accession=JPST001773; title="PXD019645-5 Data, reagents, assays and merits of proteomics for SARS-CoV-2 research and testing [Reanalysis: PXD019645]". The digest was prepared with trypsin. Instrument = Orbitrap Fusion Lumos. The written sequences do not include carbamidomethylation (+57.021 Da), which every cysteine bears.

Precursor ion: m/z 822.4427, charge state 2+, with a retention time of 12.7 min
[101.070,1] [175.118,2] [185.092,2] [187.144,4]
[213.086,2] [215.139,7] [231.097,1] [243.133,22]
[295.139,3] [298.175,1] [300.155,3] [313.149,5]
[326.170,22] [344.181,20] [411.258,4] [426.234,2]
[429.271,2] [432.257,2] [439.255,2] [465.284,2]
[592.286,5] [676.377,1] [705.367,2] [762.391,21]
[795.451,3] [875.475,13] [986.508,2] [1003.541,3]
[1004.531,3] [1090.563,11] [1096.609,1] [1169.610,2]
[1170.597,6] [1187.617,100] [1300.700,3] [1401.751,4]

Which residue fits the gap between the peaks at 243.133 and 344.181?
The difference is 101.048, which corresponds to threonine (T), residue mass 101.048.

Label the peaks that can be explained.
175.118 [y1], 432.257 [y4], 592.286 [y5], 705.367 [y6], 762.391 [y7], 875.475 [y8], 1003.541 [y9], 1090.563 [y10], 1187.617 [y11], 1300.700 [y12], 1401.751 [y13], 243.133 [b2], 344.181 [b3], 986.508 [y9-NH3], 1169.610 [y11-H2O], 1170.597 [y11-NH3], 326.170 [b3-H2O], 439.255 [b4-H2O], 215.139 [a2], 185.092 [internal PS], 213.086 [internal ET-H2O], 231.097 [internal ET], 295.139 [internal PSQ-H2O], 298.175 [internal LPS], 313.149 [internal PSQ], 426.234 [internal LPSQ], 101.070 [imm Q]

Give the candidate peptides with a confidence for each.
LETLPSQLGLCSGLR, confident

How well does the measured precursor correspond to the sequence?
Calculation gives m/z 822.4429, hence an error of -0.2 ppm.

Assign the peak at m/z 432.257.
m/z 432.257, ion y4, the last 4 residues (SGLR), charge 1+.